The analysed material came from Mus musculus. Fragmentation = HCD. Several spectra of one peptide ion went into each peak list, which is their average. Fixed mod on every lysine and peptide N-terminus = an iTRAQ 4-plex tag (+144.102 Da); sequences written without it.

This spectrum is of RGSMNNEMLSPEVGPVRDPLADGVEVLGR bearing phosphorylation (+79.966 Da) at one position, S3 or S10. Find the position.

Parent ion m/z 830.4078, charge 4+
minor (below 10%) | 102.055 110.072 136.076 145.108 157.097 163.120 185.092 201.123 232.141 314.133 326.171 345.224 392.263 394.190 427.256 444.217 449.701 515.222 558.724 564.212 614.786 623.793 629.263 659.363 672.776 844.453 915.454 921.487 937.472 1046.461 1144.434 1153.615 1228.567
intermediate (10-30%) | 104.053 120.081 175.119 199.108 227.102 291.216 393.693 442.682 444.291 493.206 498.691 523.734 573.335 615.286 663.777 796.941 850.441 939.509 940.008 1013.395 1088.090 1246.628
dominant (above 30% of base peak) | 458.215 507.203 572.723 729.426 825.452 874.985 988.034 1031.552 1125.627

Site = S3; peptide = RGS[Phospho]MNNEMLSPEVGPVRDPLADGVEVLGR. S3, not S10, is consistent with b(7) 2+ at 507.203, b(8) 2+ at 572.723 and y(20) 2+ at 1031.552.

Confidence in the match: confident, 99%
Ion assignments: 507.20 = b(7) 2+ | 988.03 = y(19) 2+ | 729.43 = y(7) | 1031.55 = y(20) 2+ | 825.45 = y(16) 2+ | 458.22 = b(7)-H3PO4 2+ | 874.99 = y(17) 2+ | 572.72 = b(8) 2+ | 1125.63 = y(11) | 227.10 = internal-PE | 442.68 = b(6) 2+ | 523.73 = b(8)-H3PO4 2+ | 1088.09 = y(21) 2+ | 940.01 = y(18) 2+ iso1 | 1013.40 = b(7) | 573.34 = y(5) | 498.69 = b(7)-NH3 2+ | 850.44 = y(24) 3+ | 796.94 = y(15) 2+ | 199.11 = internal-PE-CO | 663.78 = b(10)-H2O 2+ | 444.29 = y(4) | 393.69 = b(6)-H3PO4 2+ | 939.51 = y(18) 2+ | 175.12 = y(1) | 104.05 = immonium M | 1144.43 = b(8) | 427.26 = b(3)-H3PO4 | 844.45 = y(8) | 1153.62 = y(22) 2+ | 102.06 = immonium E | 326.17 = internal-PEV | 314.13 = internal-SPE | 623.79 = b(10)-H3PO4 2+ | 629.26 = b(9) 2+ | 201.12 = internal-LS | 1046.46 = b(8)-H3PO4 | 145.11 = tag ion | 345.22 = y(3) | 672.78 = b(10) 2+ | 394.19 = b(6)-H3PO4 2+ iso1 | 185.09 = internal-SP | 232.14 = y(2) | 564.21 = b(8)-NH3 2+ | 157.10 = internal-VG